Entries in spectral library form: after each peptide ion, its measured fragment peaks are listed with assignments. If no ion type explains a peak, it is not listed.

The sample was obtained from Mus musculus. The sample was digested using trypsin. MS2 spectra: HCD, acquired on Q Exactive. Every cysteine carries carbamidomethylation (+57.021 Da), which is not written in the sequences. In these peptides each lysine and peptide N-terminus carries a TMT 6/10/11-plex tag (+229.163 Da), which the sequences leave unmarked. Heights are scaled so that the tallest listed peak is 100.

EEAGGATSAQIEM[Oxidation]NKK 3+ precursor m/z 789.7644
230.170 (100) = intact tag
331.217 (9) = a1
359.212 (19) = b1
376.276 (34) = y1
424.291 (6) = y3++
488.255 (25) = b2
530.333 (5) = y5-CH4SO++
530.833 (6) = y5-CH4SO++ iso1
559.291 (16) = b3
562.331 (5) = y5++
616.313 (6) = b4
673.336 (29) = b5
744.371 (21) = b6
768.431 (96) = precursor-CH4SO+++
783.757 (6) = precursor-H2O+++
845.416 (16) = b7
914.447 (6) = b8-H2O
930.610 (30) = y4-CH4SO
932.449 (7) = b8
1003.483 (14) = b9
1059.658 (24) = y5-CH4SO
1131.550 (9) = b10
1172.738 (10) = y6-CH4SO
1355.668 (6) = b12-H2O
Reliability: firm

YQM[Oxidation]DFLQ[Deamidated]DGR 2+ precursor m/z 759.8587
112.087 (5) = imm. R-NH3
120.081 (8) = imm. F
136.076 (2) = imm. Y
157.108 (2) = y1-H2O
158.092 (14) = y1-NH3
175.119 (13) = y1
215.114 (10) = y2-NH3
230.170 (48) = intact tag
232.140 (100) = y2
330.141 (4) = y3-NH3
347.167 (9) = y3
365.238 (17) = a1
393.233 (17) = b1
493.297 (6) = a2
521.292 (13) = b2
604.329 (5) = b3-CH4SO
719.356 (25) = b4-CH4SO
727.858 (24) = precursor-CH4SO++
728.360 (26) = precursor-CH4SO++ iso1
736.361 (19) = y6
783.354 (3) = b4
851.388 (2) = y7
866.424 (11) = b5-CH4SO
930.421 (2) = b5
934.425 (2) = y8-CH4SO
979.507 (5) = b6-CH4SO
1062.483 (2) = y9-CH4SO
1108.557 (3) = b7-CH4SO
1223.579 (7) = b8-CH4SO
1224.582 (8) = b8-CH4SO iso1
Reliability: firm